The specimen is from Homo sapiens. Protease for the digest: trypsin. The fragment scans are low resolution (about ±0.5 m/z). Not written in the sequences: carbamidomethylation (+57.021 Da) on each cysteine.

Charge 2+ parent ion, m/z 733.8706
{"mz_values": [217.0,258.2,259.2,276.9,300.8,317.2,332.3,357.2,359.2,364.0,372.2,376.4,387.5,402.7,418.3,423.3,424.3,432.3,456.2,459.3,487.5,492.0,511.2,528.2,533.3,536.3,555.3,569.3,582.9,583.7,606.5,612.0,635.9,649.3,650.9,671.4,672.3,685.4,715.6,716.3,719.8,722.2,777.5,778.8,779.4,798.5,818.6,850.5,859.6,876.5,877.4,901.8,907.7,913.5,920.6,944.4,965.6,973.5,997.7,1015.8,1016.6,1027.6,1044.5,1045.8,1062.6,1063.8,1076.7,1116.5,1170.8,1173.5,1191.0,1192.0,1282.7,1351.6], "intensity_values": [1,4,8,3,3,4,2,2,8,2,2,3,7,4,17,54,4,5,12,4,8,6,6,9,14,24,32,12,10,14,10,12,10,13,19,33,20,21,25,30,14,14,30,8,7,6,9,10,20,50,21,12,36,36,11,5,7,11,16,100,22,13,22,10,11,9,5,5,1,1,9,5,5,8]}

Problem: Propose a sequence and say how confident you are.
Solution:
  EM(ox)QSVVQLIM(ox)TR [99%]

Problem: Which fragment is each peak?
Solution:
258.2  y2-H2O
423.3  y3
424.3  y3+i
536.3  y4
649.3  y5
777.5  y6
876.5  y7
877.4  y7+i
913.5  b8-H2O
1016.6  a9
1027.6  b9-NH3
1044.5  b9
1062.6  y9
1063.8  y9+i

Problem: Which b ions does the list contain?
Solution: b9.